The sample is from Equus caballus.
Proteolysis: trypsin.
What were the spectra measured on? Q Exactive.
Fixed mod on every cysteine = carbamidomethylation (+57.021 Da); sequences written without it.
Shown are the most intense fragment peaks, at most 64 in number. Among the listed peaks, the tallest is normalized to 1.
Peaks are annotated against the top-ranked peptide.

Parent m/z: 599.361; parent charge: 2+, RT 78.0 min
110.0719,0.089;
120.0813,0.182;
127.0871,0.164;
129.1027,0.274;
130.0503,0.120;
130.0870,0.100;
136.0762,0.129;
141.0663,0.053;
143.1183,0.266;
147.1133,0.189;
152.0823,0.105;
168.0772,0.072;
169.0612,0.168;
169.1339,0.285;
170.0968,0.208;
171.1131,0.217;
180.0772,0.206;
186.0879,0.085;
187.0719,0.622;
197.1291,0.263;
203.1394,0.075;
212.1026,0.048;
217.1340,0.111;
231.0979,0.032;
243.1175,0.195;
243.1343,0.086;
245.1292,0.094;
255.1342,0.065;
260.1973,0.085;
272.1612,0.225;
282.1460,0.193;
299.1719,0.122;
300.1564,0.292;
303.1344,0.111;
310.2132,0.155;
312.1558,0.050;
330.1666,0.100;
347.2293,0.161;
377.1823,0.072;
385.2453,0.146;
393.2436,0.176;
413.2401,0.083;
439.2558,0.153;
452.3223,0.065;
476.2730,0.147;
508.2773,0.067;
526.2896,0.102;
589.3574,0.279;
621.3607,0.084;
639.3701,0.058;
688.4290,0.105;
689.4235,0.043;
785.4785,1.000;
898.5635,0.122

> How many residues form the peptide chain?
11 amino acid residues.

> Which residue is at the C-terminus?
Lysine (K)

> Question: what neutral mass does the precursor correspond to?
The calculation (m/z − 1.00728) × 2 returns 1196.707 Da.

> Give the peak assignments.
mz,ion
147.11,y1
260.20,y2
347.23,y3
476.27,y4
589.36,y5
688.43,y6
785.48,y7
393.24,y7^2
898.56,y8
187.07,b2
300.16,b3
413.24,b4
129.10,y1-18
130.09,y1-17
169.06,b2-18
282.15,b3-18
272.16,a3
385.25,a4
143.12,internal GL-28
169.13,internal PV-28
171.11,internal GL
197.13,internal PV
243.13,internal LE
310.21,internal LPV
312.16,internal LES-18
330.17,internal LES
439.26,internal PVLE
526.29,internal PVLES
639.37,internal PVLESL

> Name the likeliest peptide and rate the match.
Q[+0.9840]GLLPVLESLK
Probability: 98%

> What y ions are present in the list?
y1, y2, y3, y4, y5, y6, y7 and y8.

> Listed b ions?
b2, b3 and b4.